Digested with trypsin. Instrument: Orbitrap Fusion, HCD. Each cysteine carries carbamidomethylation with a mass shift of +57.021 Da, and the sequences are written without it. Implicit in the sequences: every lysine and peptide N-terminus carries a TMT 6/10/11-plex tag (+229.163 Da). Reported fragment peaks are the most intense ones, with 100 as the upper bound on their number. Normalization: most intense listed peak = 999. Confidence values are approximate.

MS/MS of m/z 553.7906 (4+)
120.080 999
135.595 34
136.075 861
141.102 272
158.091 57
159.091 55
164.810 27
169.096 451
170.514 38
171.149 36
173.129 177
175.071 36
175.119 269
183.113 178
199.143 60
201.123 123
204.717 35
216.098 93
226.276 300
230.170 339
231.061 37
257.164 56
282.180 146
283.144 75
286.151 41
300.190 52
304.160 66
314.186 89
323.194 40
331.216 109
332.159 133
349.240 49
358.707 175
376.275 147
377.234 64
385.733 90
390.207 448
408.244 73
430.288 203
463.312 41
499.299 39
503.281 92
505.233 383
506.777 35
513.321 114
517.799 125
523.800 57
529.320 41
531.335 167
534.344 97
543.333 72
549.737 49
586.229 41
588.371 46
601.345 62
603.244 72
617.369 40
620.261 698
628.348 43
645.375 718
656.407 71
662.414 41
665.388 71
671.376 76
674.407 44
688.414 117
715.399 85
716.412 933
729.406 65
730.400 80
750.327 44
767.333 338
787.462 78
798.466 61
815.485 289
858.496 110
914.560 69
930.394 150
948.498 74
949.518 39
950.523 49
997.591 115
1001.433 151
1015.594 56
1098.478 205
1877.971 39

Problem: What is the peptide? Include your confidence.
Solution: TVTNAVVTVPAYFN(deam)DSQR
Estimated confidence: 99%

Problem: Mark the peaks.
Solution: Imm-F (120.080); Imm-Y (136.075); int. PA-CO (141.102); y(1)-NH3 (158.091); int. PA (169.096); int. VV-CO (171.149); int. VT-CO (173.129); y(1) (175.119); int. VT-H2O (183.113); int. VV (199.143); int. VT (201.123); int. TN (216.098); intact tag (230.170); int. N(deam)D (231.061); int. VVT-H2O (282.180); y(2)-NH3 (286.151); int. VVT (300.190); b(1) (331.216); int. PAY (332.159); y(3) (390.207); b(2) (430.288); y(4) (505.233); b(3)-H2O (513.321); b(3) (531.335); y(9)²⁺ (549.737); y(5)-NH3 (603.244); y(5) (620.261); b(4)-NH3 (628.348); b(4) (645.375); a(5) (688.414); b(5) (716.412); y(6) (767.333); b(6)-NH3 (798.466); b(6) (815.485); b(7) (914.560); y(7) (930.394); b(8)-H2O (997.591); y(8) (1001.433); b(8) (1015.594); y(9) (1098.478)